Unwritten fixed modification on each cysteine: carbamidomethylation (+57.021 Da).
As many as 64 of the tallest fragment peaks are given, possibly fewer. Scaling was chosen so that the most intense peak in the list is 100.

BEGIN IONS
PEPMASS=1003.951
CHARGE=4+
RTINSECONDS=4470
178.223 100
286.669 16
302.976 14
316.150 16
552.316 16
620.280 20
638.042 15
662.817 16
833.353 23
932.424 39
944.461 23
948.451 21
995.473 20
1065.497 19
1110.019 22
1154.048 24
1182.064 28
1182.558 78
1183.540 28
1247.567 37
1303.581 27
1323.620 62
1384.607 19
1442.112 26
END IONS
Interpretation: EAFHSNFVSLDCDQGSMVTQHGK[+114.0429]PMFTQVCVEGR, probability 90%
Intensity explained: 56%; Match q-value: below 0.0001; Protein's organism: Homo sapiens; Neutral mass: 4011.775 Da; Order taken from the database: E1-F7, S9-D11, D13-Q14, G15-S16, M17-T19, Q20-K23, P24-F26, T27-V29, C30-R34
Marked peaks:
y(20)²⁺ isotope 1182.558
y(11) 1323.620
b(8) 932.424
b(11) 1247.567
y(20)²⁺ 1182.064
y(22)²⁺ 1303.581
b(7) 833.353
y(15)²⁺ 944.461
y(18)²⁺ 1110.019
y(8) 948.451
y(5) 620.280
int SLD 316.150

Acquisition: The sample originates from Homo sapiens. Recorded for this sample: strain: HEK293T; material: cells; genotype: mysterin ATPase mutant (K2426A/K2775A) overexpression; extract: K-ε-GG ubiquitin remnant peptide enrichment. Enzyme used for proteolysis: trypsin. MS/MS on Orbitrap Fusion Lumos, fragmentation by HCD.